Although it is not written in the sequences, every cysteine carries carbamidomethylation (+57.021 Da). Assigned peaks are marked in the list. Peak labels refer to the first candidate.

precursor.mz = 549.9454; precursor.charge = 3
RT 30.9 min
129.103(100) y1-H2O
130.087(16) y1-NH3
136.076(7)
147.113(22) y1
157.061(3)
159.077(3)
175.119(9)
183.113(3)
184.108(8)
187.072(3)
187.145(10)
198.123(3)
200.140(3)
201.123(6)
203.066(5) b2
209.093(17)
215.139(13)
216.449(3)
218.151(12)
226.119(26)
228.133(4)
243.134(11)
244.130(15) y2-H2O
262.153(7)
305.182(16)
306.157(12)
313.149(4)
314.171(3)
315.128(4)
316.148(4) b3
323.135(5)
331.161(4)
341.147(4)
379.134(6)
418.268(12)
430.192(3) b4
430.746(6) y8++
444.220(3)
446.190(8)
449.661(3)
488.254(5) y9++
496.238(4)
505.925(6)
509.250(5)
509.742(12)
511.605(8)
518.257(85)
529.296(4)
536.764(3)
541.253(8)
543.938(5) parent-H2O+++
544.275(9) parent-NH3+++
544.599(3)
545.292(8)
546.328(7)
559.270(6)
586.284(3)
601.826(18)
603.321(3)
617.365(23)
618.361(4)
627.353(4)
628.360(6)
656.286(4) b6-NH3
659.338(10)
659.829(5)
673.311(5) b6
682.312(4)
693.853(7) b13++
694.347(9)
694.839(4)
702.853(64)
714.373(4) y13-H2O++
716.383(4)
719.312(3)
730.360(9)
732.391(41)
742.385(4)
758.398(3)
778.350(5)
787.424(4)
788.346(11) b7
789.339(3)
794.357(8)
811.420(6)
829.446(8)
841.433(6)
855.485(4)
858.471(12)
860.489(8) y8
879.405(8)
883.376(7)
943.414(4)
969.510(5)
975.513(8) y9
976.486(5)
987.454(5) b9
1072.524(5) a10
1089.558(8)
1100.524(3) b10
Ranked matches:
- SDLNDKDAQLSAKDK [99%]
Chemical formula: C67H114N20O28
Calculated monoisotopic mass: 1646.8111 Da
Error: +2.0 ppm
Backbone bonds with an ion: 9 of 14
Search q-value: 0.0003
Source protein: Putative immunoreactive 43 kDa antigen PG32 (PBR_2501, D8DZE1)
Protein positions: 233-247
Species: Segatella baroniae
Neutral mass: 1646.814 Da

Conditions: Sample species: Segatella baroniae B14. Protein extraction, SDS-PAGE, in-gel tryptic digest, STAGE tips; nano-LC (C18, 110 min gradient) on Q Exactive HF-X, label-free quantification with MaxQuant. Conditions of this sample: strain: B14; material: cells; medium: M2-B. The proteins underwent trypsin digestion. For these spectra the fragmentation method was HCD.